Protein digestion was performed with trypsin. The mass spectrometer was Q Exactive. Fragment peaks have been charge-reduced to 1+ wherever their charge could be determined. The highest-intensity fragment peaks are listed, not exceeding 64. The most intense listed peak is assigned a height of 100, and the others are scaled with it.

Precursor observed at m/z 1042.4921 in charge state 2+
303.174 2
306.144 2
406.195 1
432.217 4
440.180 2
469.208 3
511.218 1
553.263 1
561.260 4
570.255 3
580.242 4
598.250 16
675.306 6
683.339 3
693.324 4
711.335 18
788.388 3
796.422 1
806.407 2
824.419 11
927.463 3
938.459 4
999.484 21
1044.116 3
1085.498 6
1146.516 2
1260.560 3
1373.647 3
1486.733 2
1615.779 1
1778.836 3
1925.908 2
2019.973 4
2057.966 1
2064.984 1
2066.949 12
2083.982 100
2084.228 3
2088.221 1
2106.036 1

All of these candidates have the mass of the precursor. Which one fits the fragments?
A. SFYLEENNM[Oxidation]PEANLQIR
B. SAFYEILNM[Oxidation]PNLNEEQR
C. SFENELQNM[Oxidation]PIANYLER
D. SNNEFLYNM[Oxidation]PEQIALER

B

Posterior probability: 99%
Peak labels: 2083.982: precursor, 999.484: y8, 711.335: b6, 598.250: b5, 824.419: b7, 675.306: y5, 1085.498: b9, 693.324: b6-H2O, 561.260: y4, 938.459: b8, 580.242: b5-H2O, 432.217: y3, 570.255: a5, 1778.836: y14, 683.339: a6, 1260.560: y10, 1373.647: y11, 469.208: b4, 788.388: y6, 1146.516: y9, 440.180: internal FYE, 1486.733: y12, 306.144: b3, 806.407: b7-H2O, 303.174: y2, 1925.908: y15, 511.218: internal AFYE, 406.195: internal YEI, 553.263: internal FYEI, 796.422: a7, 1615.779: y13